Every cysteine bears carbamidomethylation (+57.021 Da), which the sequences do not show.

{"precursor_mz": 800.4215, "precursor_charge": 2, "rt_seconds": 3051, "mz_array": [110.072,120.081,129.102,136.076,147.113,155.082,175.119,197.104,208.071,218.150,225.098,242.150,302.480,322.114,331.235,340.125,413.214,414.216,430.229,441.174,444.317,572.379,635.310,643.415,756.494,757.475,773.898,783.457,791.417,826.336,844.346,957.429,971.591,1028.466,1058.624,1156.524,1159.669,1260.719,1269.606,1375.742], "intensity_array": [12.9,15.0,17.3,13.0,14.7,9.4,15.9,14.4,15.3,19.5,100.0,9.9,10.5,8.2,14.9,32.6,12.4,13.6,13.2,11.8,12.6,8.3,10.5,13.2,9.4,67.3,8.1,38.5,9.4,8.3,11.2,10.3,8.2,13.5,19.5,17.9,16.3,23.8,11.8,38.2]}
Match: SHDTTSNTLAQLLAK
Assignment confidence: 0.99
Mods: none | Formula: C67H114N20O25 | Calculated mass: 1598.8264 Da | Share of listed intensity explained: 68% | Bonds covered: 12 of 14 | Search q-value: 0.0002 | Measured neutral mass: 1598.828 Da | Order not fixed by the main ion series: S1-H2, N7-T8
Assignments: 110.072 -> immonium H | 129.102 -> y1-H2O | 147.113 -> y1 | 197.104 -> a2 | 218.150 -> y2 | 225.098 -> b2 | 242.150 -> QL internal | 322.114 -> b3-H2O | 331.235 -> y3 | 340.125 -> b3 | 441.174 -> b4 | 444.317 -> y4 | 572.379 -> y5 | 635.310 -> b12^2+ | 643.415 -> y6 | 756.494 -> y7 | 791.417 -> p-H2O^2+ | 826.336 -> b8-H2O | 844.346 -> b8 | 957.429 -> b9 | 971.591 -> y9 | 1028.466 -> b10 | 1058.624 -> y10 | 1156.524 -> b11 | 1159.669 -> y11 | 1260.719 -> y12 | 1269.606 -> b12 | 1375.742 -> y13

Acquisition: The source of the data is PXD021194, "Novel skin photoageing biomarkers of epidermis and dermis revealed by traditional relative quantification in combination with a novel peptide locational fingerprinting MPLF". Taxon: Homo sapiens. Digestion enzyme: trypsin. Acquired on Q Exactive.